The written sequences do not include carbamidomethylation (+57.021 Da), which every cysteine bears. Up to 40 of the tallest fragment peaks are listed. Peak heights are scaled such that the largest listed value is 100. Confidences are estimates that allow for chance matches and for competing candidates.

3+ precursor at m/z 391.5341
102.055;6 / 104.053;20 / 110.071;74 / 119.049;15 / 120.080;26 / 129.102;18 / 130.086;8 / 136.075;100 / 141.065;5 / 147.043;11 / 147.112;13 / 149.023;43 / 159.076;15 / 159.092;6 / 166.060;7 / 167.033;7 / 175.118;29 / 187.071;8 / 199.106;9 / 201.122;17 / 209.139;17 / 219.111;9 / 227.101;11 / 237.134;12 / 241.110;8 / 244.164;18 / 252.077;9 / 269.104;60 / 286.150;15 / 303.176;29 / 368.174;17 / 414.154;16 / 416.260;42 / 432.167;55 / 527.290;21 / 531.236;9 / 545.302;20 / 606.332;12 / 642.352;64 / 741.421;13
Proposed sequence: YMHVPELQR [99%]
Modified residues: none; Chemical formula: C52H81N15O14S; Precursor error: -0.3 ppm; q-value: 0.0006; Neutral mass: 1171.580 Da; Residues the ladder does not order: Y1-H3
What each peak is:
102.06	imm(E)
104.05	imm(M)
110.07	imm(H)
136.08	imm(Y)
175.12	y1
199.11	internal-PE-CO
209.14	internal-HV-CO
227.10	internal-PE
237.13	internal-HV
241.11	internal-MH-CO
269.10	internal-MH
286.15	y2-NH3
303.18	y2
368.17	internal-MHV
414.15	b3-H2O
416.26	y3
432.17	b3
527.29	y4-H2O
531.24	b4
545.30	y4
642.35	y5
741.42	y6

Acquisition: The digestion used trypsin. Which instrument? Q Exactive. Charge deconvolution was applied to those fragments whose charge was readable.